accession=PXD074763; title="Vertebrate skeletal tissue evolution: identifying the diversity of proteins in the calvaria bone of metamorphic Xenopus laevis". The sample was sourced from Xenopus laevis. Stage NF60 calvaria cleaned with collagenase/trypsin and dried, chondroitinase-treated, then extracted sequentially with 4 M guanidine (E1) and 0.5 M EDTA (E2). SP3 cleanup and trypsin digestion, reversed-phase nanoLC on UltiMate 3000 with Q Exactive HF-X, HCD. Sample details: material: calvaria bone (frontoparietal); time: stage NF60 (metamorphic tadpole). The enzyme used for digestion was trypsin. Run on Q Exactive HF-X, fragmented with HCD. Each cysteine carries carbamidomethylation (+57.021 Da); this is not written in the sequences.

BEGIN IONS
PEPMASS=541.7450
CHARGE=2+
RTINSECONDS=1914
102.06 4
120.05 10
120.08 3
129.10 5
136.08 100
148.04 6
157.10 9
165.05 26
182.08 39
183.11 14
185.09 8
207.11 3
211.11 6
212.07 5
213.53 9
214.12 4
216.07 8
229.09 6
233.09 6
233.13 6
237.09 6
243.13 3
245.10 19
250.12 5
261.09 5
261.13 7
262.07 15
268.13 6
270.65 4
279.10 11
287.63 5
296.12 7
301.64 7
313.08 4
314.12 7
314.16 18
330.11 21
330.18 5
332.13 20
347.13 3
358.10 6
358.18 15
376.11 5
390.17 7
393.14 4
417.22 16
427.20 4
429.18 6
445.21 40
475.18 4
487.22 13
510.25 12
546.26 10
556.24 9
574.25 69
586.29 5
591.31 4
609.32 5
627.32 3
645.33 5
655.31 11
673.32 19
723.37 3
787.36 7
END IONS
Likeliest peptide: SPM(ox)IEVNNY
Estimated confidence: very high, 98%
Mods: oxidation on M3; Theoretical neutral mass: 1081.4750 Da; Matched intensity: 70%; Cleavages seen: 7 of 8; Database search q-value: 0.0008; Peptide ends: one end was not made by the enzyme; Order not fixed by the main ion series: S1-P2
Fragment matches:
102.06 immonium E
136.08 immonium Y
157.10 a2
182.08 y1
185.09 b2
214.12 internal VN
229.09 internal NN
233.13 internal M(ox)I-CO
243.13 internal IE
245.10 internal PM(ox)
261.13 internal M(ox)I
268.13 b3-CH4SO
279.10 y2-NH3
296.12 y2
314.12 b3-H2O
332.13 b3
358.18 internal PM(ox)I
390.17 internal M(ox)IE
393.14 y3-NH3
417.22 a4
427.20 b4-H2O
445.21 b4
487.22 internal PM(ox)IE
510.25 b5-CH4SO
546.26 a5
556.24 b5-H2O
574.25 b5
586.29 internal PM(ox)IEV
609.32 b6-CH4SO
645.33 a6
655.31 b6-H2O
673.32 b6
723.37 b7-CH4SO
787.36 b7